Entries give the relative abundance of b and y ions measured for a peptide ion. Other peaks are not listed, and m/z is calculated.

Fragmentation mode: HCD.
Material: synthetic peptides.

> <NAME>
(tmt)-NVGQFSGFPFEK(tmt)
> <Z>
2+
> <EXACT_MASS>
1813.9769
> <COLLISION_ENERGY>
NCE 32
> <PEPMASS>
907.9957
Peak m/z   Int.       assignment
================================
344.21     49         b1
376.28     46         y1
443.28     38         b2
500.30     18         b3
505.32     16         y2
594.32     2          y8^2
628.36     34         b4
652.39     4          y3
749.44     100        y4
775.43     23         b5
862.46     17         b6
896.51     10         y5
919.48     22         b7
953.53     23         y6
1040.56    27         y7
1066.55    44         b8
1163.60    1          b9
1187.63    18         y8
1310.67    5          b10
1315.69    4          y9
1372.71    23         y10
1439.72    9          b11
1471.78    8          y11

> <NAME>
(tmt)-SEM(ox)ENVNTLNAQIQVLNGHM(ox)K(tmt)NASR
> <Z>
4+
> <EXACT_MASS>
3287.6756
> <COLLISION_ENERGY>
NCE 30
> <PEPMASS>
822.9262
Peak m/z   Int.       assignment
================================
175.12     10         y1
593.28     10         b3
630.33     15         y9^2
676.03     5          y16^3
686.87     20         y10^2
713.73     5          y17^3
722.32     15         b4
736.40     20         y11^2
785.42     10         y19^3
800.43     80         y12^2
818.45     10         y20^3
836.37     45         b5
856.46     5          y21^3
856.98     75         y13^2
921.00     40         y14^2
935.43     55         b6
956.52     45         y15^2
1013.54    100        y16^2
1049.48    20         b7
1070.09    20         y17^2
1088.58    5          y7
1120.61    20         y18^2
1150.52    20         b8
1177.63    25         y19^2
1263.61    15         b9

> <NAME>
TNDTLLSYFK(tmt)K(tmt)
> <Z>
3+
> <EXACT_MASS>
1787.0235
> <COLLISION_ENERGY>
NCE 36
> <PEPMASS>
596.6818
Peak m/z   Int.       assignment
================================
216.10     19         b2
331.12     19         b3
367.27     6          y2^2
376.28     79         y1
432.17     6          b4
440.80     17         y3^2
522.34     29         y4^2
565.85     100        y5^2
622.39     96         y6^2
678.94     38         y7^2
729.46     33         y8^2
733.53     4          y2
786.97     35         y9^2
880.60     6          y3
1043.67    4          y4
1130.70    8          y5

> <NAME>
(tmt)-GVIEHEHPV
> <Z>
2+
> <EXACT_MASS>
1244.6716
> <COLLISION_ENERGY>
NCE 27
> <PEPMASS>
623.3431
Peak m/z   Int.       assignment
================================
215.14     30         y2
352.20     11         y3
383.23     2          b5^2
386.26     2          b2
447.75     10         b6^2
481.24     2          y4
499.34     1          b3
516.28     100        b7^2
564.80     7          b8^2
618.30     3          y5
628.39     8          b4
765.45     5          b5
894.49     24         b6
1031.55    15         b7

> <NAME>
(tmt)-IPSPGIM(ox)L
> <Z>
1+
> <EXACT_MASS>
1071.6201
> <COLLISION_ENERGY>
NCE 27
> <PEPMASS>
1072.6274
Peak m/z   Int.       assignment
================================
279.14     4          y2
343.25     78         b1
392.22     1          y3
440.31     4          b2
527.34     37         b3
546.30     82         y5
633.33     4          y6
681.41     4          b5
730.38     100        y7
794.50     18         b6
941.53     42         b7

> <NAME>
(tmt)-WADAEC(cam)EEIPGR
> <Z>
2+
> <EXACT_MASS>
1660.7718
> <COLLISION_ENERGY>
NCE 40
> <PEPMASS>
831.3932
Peak m/z   Int.       assignment
================================
175.12     65         y1
232.14     7          y2
329.19     100        y3
416.25     45         b1
442.28     62         y4
487.29     22         b2
571.32     26         y5
602.31     90         b3
673.35     34         b4
700.36     8          y6
802.39     49         b5
860.39     22         y7
962.42     19         b6
989.44     5          y8
1060.47    61         y9
1091.47    27         b7
1175.50    11         y10
1220.51    21         b8
1246.54    17         y11
1333.59    2          b9

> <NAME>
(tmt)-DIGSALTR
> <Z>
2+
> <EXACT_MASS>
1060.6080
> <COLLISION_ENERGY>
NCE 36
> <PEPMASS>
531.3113
Peak m/z   Int.       assignment
================================
175.12     68         y1
276.17     8          y2
345.20     53         b1
389.25     4          y3
458.28     13         b2
460.29     4          y4
515.30     12         b3
547.32     5          y5
602.33     29         b4
604.34     30         y6
673.37     100        b5
717.43     96         y7
786.46     57         b6
887.50     21         b7

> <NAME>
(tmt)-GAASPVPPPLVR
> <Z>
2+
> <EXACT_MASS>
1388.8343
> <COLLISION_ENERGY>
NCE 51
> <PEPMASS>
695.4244
Peak m/z   Int.       assignment
================================
175.12     61         y1
274.19     7          y2
287.19     45         b1
358.23     60         b2
387.27     2          y3
429.27     52         b3
484.32     11         y4
516.30     100        b4
581.38     16         y5
613.35     7          b5
678.43     23         y6
712.42     23         b6
777.50     1          y7
874.55     4          y8

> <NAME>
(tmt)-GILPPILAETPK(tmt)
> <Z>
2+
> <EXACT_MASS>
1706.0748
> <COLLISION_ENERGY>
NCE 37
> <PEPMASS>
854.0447
Peak m/z   Int.       assignment
================================
287.19     20         b1
376.28     11         y1
400.28     82         b2
473.33     79         y2
513.36     100        b3
549.34     2          y8^2
574.38     22         y3
597.87     32         y9^2
610.41     8          b4
703.42     11         y4
774.46     17         y5
820.55     11         b6
887.54     14         y6
933.63     6          b7
1000.62    3          y7
1004.67    4          b8
1097.68    13         y8
1133.71    7          b9
1194.73    46         y9
1234.76    5          b10
1307.81    5          y10

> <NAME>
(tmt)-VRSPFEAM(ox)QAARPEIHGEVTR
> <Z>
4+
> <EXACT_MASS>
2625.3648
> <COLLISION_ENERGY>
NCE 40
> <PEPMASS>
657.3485
Peak m/z   Int.       assignment
================================
175.12     100        y1
243.17     44         b2^2
276.17     8          y2
286.69     19         b3^2
329.24     17         b1
349.68     28         y6^2
375.24     39         y3
406.22     6          y7^2
408.75     11         b5^2
473.27     67         b6^2
485.34     6          b2
504.28     8          y4
508.79     31         b7^2
519.27     17         y9^2
561.30     75         y5
572.37     3          b3
582.31     8          b8^2
597.32     6          y10^2
605.98     8          b14^3
632.84     28         y11^2
643.68     6          b15^3
646.34     14         b9^2
668.36     64         y12^2
681.86     6          b10^2
689.36     6          b16^3
698.36     56         y6
708.37     11         b17^3
717.37     6          b11^2
732.39     47         y13^2
751.39     8          b18^3
795.42     11         b12^2
811.44     42         y7
816.49     11         b5
908.47     11         b14^2
940.48     8          y8
945.54     17         b6
1016.57    8          b7
1037.54    97         y9

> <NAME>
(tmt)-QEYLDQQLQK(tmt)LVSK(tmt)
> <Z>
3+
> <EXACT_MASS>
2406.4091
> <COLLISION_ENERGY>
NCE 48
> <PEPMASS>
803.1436
Peak m/z   Int.       assignment
================================
358.23     82         b1
376.28     33         y1
463.31     53         y2
487.27     100        b2
516.86     2          y5^2
562.38     24         y3
580.89     2          y6^2
637.43     2          y7^2
650.33     58         b3
675.46     17         y4
763.42     23         b4
866.99     2          b10^2
878.45     48         b5
1006.50    12         b6
1032.72    3          y5
1134.56    8          b7
1247.65    3          b8
1375.71    2          b9

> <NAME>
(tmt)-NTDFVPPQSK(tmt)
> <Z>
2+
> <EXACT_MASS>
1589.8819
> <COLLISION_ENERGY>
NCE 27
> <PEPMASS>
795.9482
Peak m/z   Int.       assignment
================================
344.21     6          b1
376.28     6          y1
393.24     4          y5^2
445.26     4          b2
463.31     6          y2
560.29     30         b3
591.37     3          y3
688.42     8          y4
707.36     21         b4
785.47     100        y5
806.42     68         b5
884.54     5          y6
903.48     2          b6
1031.61    8          y7
1146.64    1          y8
1247.68    1          y9

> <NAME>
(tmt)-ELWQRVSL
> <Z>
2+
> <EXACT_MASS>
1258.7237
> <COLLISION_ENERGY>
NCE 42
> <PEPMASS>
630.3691
Peak m/z   Int.       assignment
================================
132.10     11         y1
219.13     24         y2
359.21     73         b1
471.77     46         b5^2
472.30     100        b2
474.30     10         y4
521.31     6          b6^2
564.82     10         b7^2
602.36     8          y5
658.38     58         b3
786.43     24         b4
788.44     27         y6
901.53     24         y7

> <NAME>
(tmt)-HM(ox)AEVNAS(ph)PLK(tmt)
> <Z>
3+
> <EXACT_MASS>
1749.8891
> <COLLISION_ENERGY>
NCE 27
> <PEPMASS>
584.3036
Peak m/z   Int.       assignment
================================
257.64     3          b2^2
293.15     8          b3^2
293.71     68         y3^2
357.68     52         b4^2
367.23     6          b1
376.28     47         y1
377.21     3          y4^2
407.21     31         b5^2
412.73     3          y5^2
464.23     61         b6^2
469.75     6          y6^2
489.36     26         y2
499.75     27         b7^2
514.26     4          b2
519.28     3          y7^2
585.30     11         b3
586.41     100        y3
714.34     20         b4
753.41     8          y4
813.41     26         b5
824.45     3          y5
927.46     22         b6
998.49     6          b7